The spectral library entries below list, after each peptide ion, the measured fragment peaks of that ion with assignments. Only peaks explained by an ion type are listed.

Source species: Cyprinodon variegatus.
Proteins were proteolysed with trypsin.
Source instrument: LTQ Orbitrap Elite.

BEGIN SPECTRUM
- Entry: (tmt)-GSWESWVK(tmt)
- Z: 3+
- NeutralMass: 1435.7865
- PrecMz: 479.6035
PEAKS
102.05 ... 1080 E immonium
159.09 ... 10000 W immonium
230.17 ... 2490 cleaved tag
246.12 ... 831 internal SW-28
274.12 ... 530 internal SW
287.19 ... 1149 b1
346.23 ... 1450 a2
374.22 ... 3464 b2
376.28 ... 6592 y1
475.34 ... 6294 y2
532.31 ... 3074 a3
560.30 ... 2793 b3
661.35 ... 2781 a4
661.42 ... 608 y3
689.34 ... 4519 b4
748.38 ... 1688 a5
748.45 ... 542 y4
758.37 ... 2300 b5-18
776.38 ... 3167 b5
END SPECTRUM
Assignment confidence: confident